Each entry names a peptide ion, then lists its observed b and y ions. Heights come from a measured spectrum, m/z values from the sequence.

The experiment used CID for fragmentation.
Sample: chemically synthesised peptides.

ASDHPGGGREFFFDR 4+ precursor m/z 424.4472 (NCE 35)
145.577 1 y2^2
159.076 5 b2
175.119 3 y1
206.085 1 b4^2
219.111 1 y3^2
254.611 1 b5^2
274.103 1 b3
279.132 1 b9^3
283.122 1 b6^2
290.146 1 y2
292.645 1 y4^2
311.633 1 b7^2
322.146 1 b10^3
339.503 1 y7^3
340.143 2 b8^2
358.510 1 y8^3
366.179 1 y5^2
371.169 1 b11^3
377.517 1 y9^3
411.162 10 b4
418.194 4 b9^2
420.191 1 b12^3
430.701 3 y6^2
437.214 2 y3
469.214 1 b13^3
474.562 8 y12^3
507.557 8 b14^3
508.751 1 y7^2
512.904 100 y13^3
556.249 2 b11^2
565.237 1 b6
565.773 3 y9^2
584.283 1 y4
594.283 11 y10^2
622.258 1 b7
629.784 2 b12^2
642.810 20 y11^2
679.279 1 b8
703.318 1 b13^2
711.339 1 y12^2
731.351 1 y5
760.831 1 b14^2
835.381 1 b9
860.394 1 y6
1016.495 1 y7
1111.492 1 b11

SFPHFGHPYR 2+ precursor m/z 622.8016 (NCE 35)
175.119 1 y1
235.108 6 b2
315.161 1 y5^2
332.160 1 b3
337.158 1 b6^2
338.182 1 y2
435.235 8 y3
454.214 1 b8^2
457.225 5 y7^2
469.219 3 b4
505.751 100 y8^2
572.294 4 y4
579.286 3 y9^2
616.288 2 b5
629.315 7 y5
673.309 2 b6
776.384 15 y6
810.368 5 b7
907.421 1 b8
913.443 5 y7
1010.495 6 y8
1070.484 5 b9
1157.564 1 y9

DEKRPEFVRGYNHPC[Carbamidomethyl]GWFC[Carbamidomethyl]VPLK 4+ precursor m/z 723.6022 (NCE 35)
209.447 1 b5^3
245.077 1 b2
260.197 1 y2
265.140 1 b4^2
308.678 1 y5^2
334.507 1 b8^3
357.250 8 y3
373.172 1 b3
378.188 1 b6^2
382.212 1 y6^2
386.540 1 b9^3
456.318 1 y4
459.902 1 b11^3
467.558 1 y11^3
475.252 1 y7^2
501.256 2 b8^2
505.573 1 y12^3
529.273 1 b4
543.602 2 b13^3
559.927 1 y13^3
579.307 1 b9^2
583.778 2 y9^2
616.349 3 y5
626.326 1 b5
629.297 5 b15^3
630.968 1 y15^3
632.304 68 y10^2
648.304 4 b16^3
689.349 2 b11^2
710.331 4 b17^3
713.013 8 y17^3
746.371 6 b12^2
755.368 3 b6
756.028 2 y18^3
757.855 6 y12^2
759.353 4 b18^3
763.417 7 y6
788.379 3 y19^3
812.697 7 b19^3
814.900 100 b13^2
839.387 1 y13^2
840.412 2 y20^3
845.720 6 b20^3
863.426 1 b14^2
867.898 2 y14^2
878.071 2 b21^3
902.437 1 b7
915.765 3 b22^3
943.442 1 b15^2
945.948 1 y15^2
949.496 3 y7
971.952 2 b16^2
995.482 1 y16^2
1001.505 1 b8
1006.518 12 y8
1064.992 1 b17^2
1133.538 1 y18^2
1138.526 1 b18^2
1157.606 1 b9
1166.549 3 y9
1214.628 1 b10
1218.542 1 b19^2
1260.115 1 y20^2
1263.601 1 y10
1268.076 1 b20^2
1316.602 1 b21^2
1377.691 1 b11
1491.734 1 b12
1514.703 1 y12
1734.788 1 y14

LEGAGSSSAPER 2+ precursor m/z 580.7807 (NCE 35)
175.119 2 y1
243.134 27 b2
300.155 15 b3
304.162 1 y2
367.177 1 y7^2
371.193 15 b4
395.688 1 y8^2
401.214 57 y3
428.214 5 b5
431.207 1 y9^2
459.717 25 y10^2
472.251 25 y4
515.246 9 b6
524.239 8 y11^2
559.283 33 y5
602.278 4 b7
646.315 45 y6
689.310 5 b8
733.348 28 y7
760.347 15 b9
790.369 83 y8
857.400 1 b10
861.406 12 y9
918.428 100 y10
986.443 3 b11
1047.470 3 y11

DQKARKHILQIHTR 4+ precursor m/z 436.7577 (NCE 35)
138.413 1 y3^3
175.119 9 y1
176.108 1 y4^3
200.447 1 b5^3
207.116 14 y3^2
222.116 1 b4^2
243.145 2 b6^3
244.093 16 b2
256.489 1 y6^3
263.658 7 y4^2
276.167 30 y2
294.184 2 y7^3
300.167 3 b5^2
326.526 3 b8^3
339.870 88 y8^3
364.214 16 b6^2
364.221 16 b9^3
372.188 8 b3
382.568 8 y9^3
384.230 20 y6^2
406.907 33 b10^3
413.226 90 y3
440.772 8 y7^2
443.225 3 b4
444.602 5 b11^3
458.281 100 y11^3
489.286 17 b8^2
490.288 16 b12^3
509.301 43 y8^2
526.310 33 y4
545.828 14 b9^2
573.349 4 y9^2
599.326 8 b5
609.857 35 b10^2
651.399 1 y10^2
654.368 23 y5
666.399 17 b11^2
686.918 4 y11^2
727.421 10 b6
734.928 2 b12^2
767.452 10 y6
785.452 1 b13^2
814.995 1 y13^2
864.480 1 b7
880.536 3 y7
977.564 1 b8
1017.595 1 y8
1090.648 1 b9
1145.690 1 y9

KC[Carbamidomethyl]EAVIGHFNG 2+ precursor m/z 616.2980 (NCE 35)
190.082 1 y2
289.133 2 b2
337.151 3 y3
351.186 1 b6^2
372.195 1 y7^2
407.714 1 y8^2
418.175 1 b3
448.226 12 b8^2
472.235 1 y9^2
474.210 5 y4
489.213 2 b4
521.761 15 b9^2
531.231 17 y5
552.251 3 y10^2
578.782 100 b10^2
588.281 11 b5
644.315 13 y6
701.365 16 b6
743.383 5 y7
758.387 4 b7
814.421 5 y8
895.445 12 b8
943.463 6 y9
1042.514 2 b9
1103.494 15 y10

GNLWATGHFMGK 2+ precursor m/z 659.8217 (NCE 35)
204.134 4 y2
285.156 13 b3
335.175 9 y3
389.189 1 y7^2
471.235 15 b4
482.243 17 y4
492.738 1 b9^2
517.747 30 y9^2
542.272 10 b5
558.258 1 b10^2
574.289 31 y10^2
586.769 1 b11^2
619.302 11 y5
631.311 4 y11^2
643.320 8 b6
676.324 31 y6
700.341 1 b7
777.371 59 y7
837.400 13 b8
848.408 100 y8
984.469 15 b9
1034.488 46 y9
1115.509 22 b10
1147.572 5 y10
1172.531 5 b11

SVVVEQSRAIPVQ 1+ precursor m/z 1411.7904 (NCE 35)
456.282 3 y4
514.287 3 b5
527.319 1 y5
642.346 4 b6
683.420 8 y6
729.378 4 b7
770.452 14 y7
885.479 61 b8
898.510 80 y8
956.516 42 b9
1027.553 11 y9
1069.600 71 b10
1126.621 8 y10
1166.653 7 b11
1225.690 7 y11
1265.721 100 b12
1324.758 3 y12

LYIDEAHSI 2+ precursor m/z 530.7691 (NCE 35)
214.119 1 y4^2
219.134 1 y2
277.155 45 b2
336.153 1 y6^2
356.193 3 y3
390.239 9 b3
392.695 5 y7^2
421.706 1 b7^2
427.230 7 y4
465.222 3 b8^2
474.227 3 y8^2
505.266 4 b4
556.273 7 y5
634.308 3 b5
671.299 39 y6
705.345 2 b6
784.384 100 y7
842.404 2 b7
929.436 1 b8
947.447 5 y8

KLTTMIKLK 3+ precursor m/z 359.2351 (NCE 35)
130.602 5 y2^2
147.113 5 y1
172.121 1 b3^2
194.650 2 y3^2
222.644 1 b4^2
242.186 10 b2
251.192 11 y4^2
260.197 11 y2
288.165 1 b5^2
316.712 7 y5^2
343.234 3 b3
344.707 4 b6^2
367.236 5 y6^2
388.292 27 y3
408.754 5 b7^2
417.760 38 y7^2
444.282 12 b4
474.302 100 y8^2
501.376 44 y4
575.322 9 b5
632.416 10 y5
688.406 3 b6
733.464 10 y6
816.501 1 b7
834.512 1 y7

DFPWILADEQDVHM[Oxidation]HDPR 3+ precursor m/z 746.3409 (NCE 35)
263.103 1 b2
272.172 9 y2
336.150 1 y5^2
360.155 1 b3
387.199 2 y3
404.680 1 y6^2
454.214 1 y7^2
511.727 1 y8^2
524.258 1 y4
546.235 2 b4
640.278 3 y10^2
659.319 100 b5
671.293 1 y5
697.791 5 y11^2
733.310 7 y12^2
772.403 3 b6
789.852 12 y13^2
808.352 1 y6
843.440 1 b7
846.394 6 y14^2
857.383 1 b14^2
907.420 1 y7
925.912 1 b15^2
939.434 7 y15^2
958.467 1 b8
983.425 23 b16^2
987.960 21 y16^2
1022.447 1 y8
1031.952 1 b17^2
1061.494 1 y17^2
1087.510 1 b9
1150.506 1 y9
1215.568 1 b10
1279.548 1 y10
1330.595 1 b11
1394.575 1 y11
1429.663 1 b12
1578.697 1 y13

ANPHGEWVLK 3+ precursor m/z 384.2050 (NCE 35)
147.113 1 y1
180.136 1 y3^2
186.087 12 b2
210.603 1 b4^2
239.114 1 b5^2
260.197 2 y2
273.176 1 y4^2
283.140 1 b3
303.635 1 b6^2
337.697 1 y5^2
359.265 3 y3
366.208 1 y6^2
396.675 1 b7^2
420.199 1 b4
434.737 2 y7^2
446.209 1 b8^2
477.220 1 b5
483.264 100 y8^2
502.751 1 b9^2
540.285 4 y9^2
606.263 1 b6
674.387 1 y5
731.409 1 y6
792.342 1 b7
868.468 1 y7
891.411 1 b8

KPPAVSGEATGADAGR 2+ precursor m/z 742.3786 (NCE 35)
226.155 1 b2
232.140 1 y2
303.178 8 y3
323.208 1 b3
359.678 1 y8^2
383.708 1 b8^2
394.245 1 b4
418.204 1 y4
419.227 1 b9^2
424.199 1 y9^2
469.751 1 b10^2
489.242 1 y5
493.313 2 b5
545.760 1 y12^2
546.263 2 y6
580.345 1 b6
581.278 1 y13^2
591.293 1 b13^2
629.805 7 y14^2
637.367 1 b7
647.311 2 y7
655.323 1 b15^2
678.331 100 y15^2
718.348 4 y8
766.409 2 b8
837.446 1 b9
847.390 1 y9
904.412 6 y10
938.494 1 b10
991.444 13 y11
995.516 1 b11
1066.553 1 b12
1090.512 4 y12
1161.549 5 y13
1181.580 11 b13
1252.617 1 b14
1258.602 20 y14
1309.638 1 b15
1355.655 2 y15